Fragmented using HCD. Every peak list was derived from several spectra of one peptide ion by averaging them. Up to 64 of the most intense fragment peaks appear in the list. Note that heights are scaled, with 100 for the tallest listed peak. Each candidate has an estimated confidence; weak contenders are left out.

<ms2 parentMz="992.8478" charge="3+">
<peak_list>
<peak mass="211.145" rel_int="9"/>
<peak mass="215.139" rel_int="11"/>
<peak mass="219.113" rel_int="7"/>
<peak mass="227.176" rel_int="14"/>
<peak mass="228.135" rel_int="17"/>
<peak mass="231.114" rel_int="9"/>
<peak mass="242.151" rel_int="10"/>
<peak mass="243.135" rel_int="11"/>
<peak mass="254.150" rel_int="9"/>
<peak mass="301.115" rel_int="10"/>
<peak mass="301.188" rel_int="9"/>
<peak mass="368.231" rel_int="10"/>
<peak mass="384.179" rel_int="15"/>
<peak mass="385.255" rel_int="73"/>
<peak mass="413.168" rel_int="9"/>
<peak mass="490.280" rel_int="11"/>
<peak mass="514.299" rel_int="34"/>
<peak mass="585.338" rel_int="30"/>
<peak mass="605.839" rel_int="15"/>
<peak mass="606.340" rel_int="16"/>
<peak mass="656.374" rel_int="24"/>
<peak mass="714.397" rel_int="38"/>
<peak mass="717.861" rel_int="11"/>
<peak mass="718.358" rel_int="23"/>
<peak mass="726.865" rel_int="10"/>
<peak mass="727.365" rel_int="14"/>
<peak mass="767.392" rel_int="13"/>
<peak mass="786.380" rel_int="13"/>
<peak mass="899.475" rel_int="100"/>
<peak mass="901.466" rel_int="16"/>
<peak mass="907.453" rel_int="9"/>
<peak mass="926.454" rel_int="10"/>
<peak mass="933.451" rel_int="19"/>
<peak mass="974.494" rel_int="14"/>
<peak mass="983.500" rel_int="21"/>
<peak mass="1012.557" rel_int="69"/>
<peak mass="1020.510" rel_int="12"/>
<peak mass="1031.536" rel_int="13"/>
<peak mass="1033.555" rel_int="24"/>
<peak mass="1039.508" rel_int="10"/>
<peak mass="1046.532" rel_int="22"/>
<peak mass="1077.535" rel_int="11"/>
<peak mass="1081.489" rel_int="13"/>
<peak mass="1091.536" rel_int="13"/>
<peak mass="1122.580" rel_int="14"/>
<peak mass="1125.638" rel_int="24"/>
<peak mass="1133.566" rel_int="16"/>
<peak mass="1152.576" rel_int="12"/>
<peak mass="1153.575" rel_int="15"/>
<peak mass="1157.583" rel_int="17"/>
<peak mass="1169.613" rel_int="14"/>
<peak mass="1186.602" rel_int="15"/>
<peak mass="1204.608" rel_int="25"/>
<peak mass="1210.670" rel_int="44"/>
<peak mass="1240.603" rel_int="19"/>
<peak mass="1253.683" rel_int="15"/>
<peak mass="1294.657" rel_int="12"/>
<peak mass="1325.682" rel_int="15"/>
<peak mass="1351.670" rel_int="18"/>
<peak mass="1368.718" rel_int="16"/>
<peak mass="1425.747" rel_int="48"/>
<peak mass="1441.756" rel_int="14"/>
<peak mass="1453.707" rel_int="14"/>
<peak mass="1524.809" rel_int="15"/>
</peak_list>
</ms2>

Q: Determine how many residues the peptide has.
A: Its length is 27 residues.

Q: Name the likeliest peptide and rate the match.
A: KLNM[Oxidation]GPEFLSAFTVGDQLLWGAAEPLR, almost certain, 99%

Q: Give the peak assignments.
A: 385.255: y3 | 514.299: y4 | 585.338: y5 | 656.374: y6 | 899.475: y8 | 1012.557: y9 | 1125.638: y10 | 1253.683: y11 | 1368.718: y12 | 1425.747: y13 | 1524.809: y14 | 786.380: b7 | 933.451: b8 | 1046.532: b9 | 1133.566: b10 | 1204.608: b11 | 1351.670: b12 | 726.865: b13²⁺ | 926.454: b17²⁺ | 368.231: y3-NH3 | 243.135: b4-H2O²⁺ | 1186.602: b11-H2O | 717.861: b13-H2O²⁺ | 718.358: b13-NH3²⁺ | 767.392: b14-H2O²⁺ | 974.494: b18-NH3²⁺ | 1152.576: b21-NH3²⁺ | 211.145: internal-PL | 219.113: internal-AF | 227.176: internal-LL | 228.135: internal-LN | 242.151: internal-QL | 301.115: internal-GDQ | 727.365: b13²⁺ M+1

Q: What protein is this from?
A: Aspartate-semialdehyde dehydrogenase (asd, P0A9Q9), residues 334 to 360.

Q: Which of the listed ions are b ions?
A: b7, b8, b9, b10, b11, b12, b13 and b17.

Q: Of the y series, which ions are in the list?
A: y3, y4, y5, y6, y8, y9, y10, y11, y12, y13 and y14.

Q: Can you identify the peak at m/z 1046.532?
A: Ion: b9. m/z: 1046.532. Corresponds to the first 9 residues (KLNMGPEFL), charge 1+.